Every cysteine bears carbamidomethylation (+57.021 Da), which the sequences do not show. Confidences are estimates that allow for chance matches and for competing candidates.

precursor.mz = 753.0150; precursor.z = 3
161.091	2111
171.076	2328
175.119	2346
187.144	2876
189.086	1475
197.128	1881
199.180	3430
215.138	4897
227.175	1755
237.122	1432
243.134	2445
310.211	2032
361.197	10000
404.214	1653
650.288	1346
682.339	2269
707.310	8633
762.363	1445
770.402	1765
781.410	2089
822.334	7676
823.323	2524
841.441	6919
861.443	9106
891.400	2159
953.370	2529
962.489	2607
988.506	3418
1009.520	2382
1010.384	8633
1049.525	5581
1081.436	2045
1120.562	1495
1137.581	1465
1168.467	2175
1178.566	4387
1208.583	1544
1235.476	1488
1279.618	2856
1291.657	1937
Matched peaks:
* 361.197 = y2
* 707.310 = y6
* 822.334 = y7
* 841.441 = b9
* 988.506 = b10
* 953.370 = y8
* 243.134 = internal-EL
* 175.119 = y1
* 171.076 = internal-TS-H2O
* 1168.467 = y11
* 891.400 = b19++
* 161.091 = internal-TS-CO
* 1081.436 = y10
* 770.402 = b8
* 189.086 = internal-TS
* 650.288 = y5
Hits:
* KAELGVDGAFTSAGMDGSSDWR (99%)
Modifications: none
Calculated mass: 2256.0117 Da
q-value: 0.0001
Measured neutral mass: 2256.023 Da
Residues the ladder does not order: K1-G8, A13-G14
Looks chimeric with: LTIESTPFNVAEGK, charge 2, m/z 753.40; its peaks: b2 215.138, y4 404.214, y8 861.443, y9 962.489, y10 1049.525, y11 1178.566, y12 1291.657

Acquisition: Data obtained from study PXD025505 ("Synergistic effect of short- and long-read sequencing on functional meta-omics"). The sample: organism: human gut metagenome; material: feces; clinical group: healthy; extract: protein fraction from sequential DNA/RNA/protein extraction, in-gel tryptic digest. Digested with trypsin. Instrument used: Q Exactive HF.